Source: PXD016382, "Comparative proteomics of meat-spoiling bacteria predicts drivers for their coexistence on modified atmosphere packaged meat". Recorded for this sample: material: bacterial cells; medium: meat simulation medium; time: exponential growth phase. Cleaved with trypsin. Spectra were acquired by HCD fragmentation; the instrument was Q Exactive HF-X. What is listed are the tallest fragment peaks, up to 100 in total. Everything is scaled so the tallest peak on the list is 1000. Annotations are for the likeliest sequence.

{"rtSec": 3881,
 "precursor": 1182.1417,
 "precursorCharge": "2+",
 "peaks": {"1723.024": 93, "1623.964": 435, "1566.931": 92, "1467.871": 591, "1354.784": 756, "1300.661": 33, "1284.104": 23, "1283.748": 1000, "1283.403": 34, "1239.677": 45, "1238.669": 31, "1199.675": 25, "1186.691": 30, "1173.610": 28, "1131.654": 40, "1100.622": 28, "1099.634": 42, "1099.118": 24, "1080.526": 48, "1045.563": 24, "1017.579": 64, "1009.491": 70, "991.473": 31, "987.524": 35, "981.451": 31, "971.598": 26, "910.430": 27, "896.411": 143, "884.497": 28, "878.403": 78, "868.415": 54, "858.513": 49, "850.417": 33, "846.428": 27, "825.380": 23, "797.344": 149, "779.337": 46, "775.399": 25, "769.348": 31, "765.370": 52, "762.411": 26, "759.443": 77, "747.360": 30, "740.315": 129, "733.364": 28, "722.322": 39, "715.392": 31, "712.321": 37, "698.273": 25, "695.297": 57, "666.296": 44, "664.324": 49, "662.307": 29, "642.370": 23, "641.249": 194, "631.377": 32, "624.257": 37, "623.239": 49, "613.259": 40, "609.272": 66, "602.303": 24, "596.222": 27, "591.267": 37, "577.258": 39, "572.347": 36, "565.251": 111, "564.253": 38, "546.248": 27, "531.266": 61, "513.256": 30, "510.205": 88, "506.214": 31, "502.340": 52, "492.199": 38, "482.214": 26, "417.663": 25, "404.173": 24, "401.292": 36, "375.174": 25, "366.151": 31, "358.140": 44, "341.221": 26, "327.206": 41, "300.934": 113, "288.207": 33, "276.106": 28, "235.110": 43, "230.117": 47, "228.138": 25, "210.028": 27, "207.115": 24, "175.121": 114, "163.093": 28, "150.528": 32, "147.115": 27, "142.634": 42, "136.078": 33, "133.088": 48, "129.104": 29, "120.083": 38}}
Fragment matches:
136.08 → imm(Y)
175.12 → y1
207.12 → a2
228.14 → internal VQ
235.11 → b2
276.11 → internal MSG
288.21 → y2
341.22 → internal QLV
366.15 → b3
375.17 → internal SGMV
401.29 → y3
482.21 → a5
492.20 → b5-H2O
502.34 → y4
510.21 → b5
623.24 → b6-H2O
631.38 → y5
641.25 → b6
642.37 → y11++
712.32 → a7
740.32 → b7
759.44 → y6
769.35 → a8
779.34 → b8-H2O
797.34 → b8
858.51 → y7
868.42 → a9
878.40 → b9-H2O
896.41 → b9
971.60 → y8
991.47 → b10-H2O
1009.49 → b10
1080.53 → b11
1173.61 → p-NH3++
1186.69 → y10
1283.75 → y11
1354.78 → y12
1467.87 → y13
1566.93 → y14
1623.96 → y15
1723.02 → y16
ID: AYMSGMVGVIAPSQLVQETLIR
Probability correct: 65%
Alternative assignments: AYMSGMVGVIAPSQLVQETLLR 35%
The sequence fits with Ile and with Leu.
Measured neutral mass: 2362.269 Da